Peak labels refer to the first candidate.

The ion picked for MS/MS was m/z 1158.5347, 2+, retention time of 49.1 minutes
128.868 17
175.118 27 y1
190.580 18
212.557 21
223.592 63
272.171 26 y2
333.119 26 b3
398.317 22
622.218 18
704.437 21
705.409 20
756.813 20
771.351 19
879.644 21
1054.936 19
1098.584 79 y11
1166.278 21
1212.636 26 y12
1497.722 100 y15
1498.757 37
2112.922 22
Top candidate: MNSPSQSSPGMNPGQASSVLSPR
Estimated confidence: good
Not ruled out: -
Elemental formula: C93H154N30O35S2
Explained intensity: 44%
Bonds covered: 6 of 22
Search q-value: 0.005
Protein match: Nuclear receptor coactivator 2 (Ncoa2, Q61026)
Location: 467-489
Taxon: Mus musculus
Stretches of unproven order: M1-S3, P4-S8, P9-M11, P13-S21

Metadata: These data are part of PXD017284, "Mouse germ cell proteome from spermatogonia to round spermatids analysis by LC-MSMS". Species sampled: Mus musculus. Experimental condition: material: male germ cells; fraction: fraction 4. Proteins were digested with trypsin. Mass spectrometer: Q Exactive HF. Fragmentation method: HCD.